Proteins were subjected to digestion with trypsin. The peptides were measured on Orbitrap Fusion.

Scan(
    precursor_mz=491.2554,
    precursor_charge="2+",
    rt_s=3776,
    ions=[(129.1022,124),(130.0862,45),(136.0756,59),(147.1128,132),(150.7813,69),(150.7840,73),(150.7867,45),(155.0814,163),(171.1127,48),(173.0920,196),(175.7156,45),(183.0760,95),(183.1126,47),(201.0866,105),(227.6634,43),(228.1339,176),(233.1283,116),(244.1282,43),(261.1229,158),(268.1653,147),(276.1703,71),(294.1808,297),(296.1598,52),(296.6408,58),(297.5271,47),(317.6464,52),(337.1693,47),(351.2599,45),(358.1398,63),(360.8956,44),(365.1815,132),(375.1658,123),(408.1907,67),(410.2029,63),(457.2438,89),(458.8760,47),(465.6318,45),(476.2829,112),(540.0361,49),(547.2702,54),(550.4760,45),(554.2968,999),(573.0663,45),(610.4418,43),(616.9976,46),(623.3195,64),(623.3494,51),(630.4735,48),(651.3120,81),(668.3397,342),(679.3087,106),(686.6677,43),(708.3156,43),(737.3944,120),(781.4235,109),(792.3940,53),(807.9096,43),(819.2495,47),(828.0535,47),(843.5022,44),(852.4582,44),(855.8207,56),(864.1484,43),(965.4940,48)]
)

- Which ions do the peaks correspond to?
  y1 (147.11), y2 (294.18), y3 (457.24), y4 (554.30), y5 (668.34), y6 (781.42), y7 (852.46), b2 (201.09), y1-H2O (129.10), y1-NH3 (130.09), y2-H2O (276.17), y5-NH3 (651.31), b2-H2O (183.08), b3-H2O (296.16), b4-H2O (410.20), a2 (173.09), IN internal (228.13), PY-CO internal (233.13), PY internal (261.12), NPY internal (375.17), PYF internal (408.19), immonium Y (136.08)

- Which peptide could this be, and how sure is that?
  {"EAINPYFK": "99%"}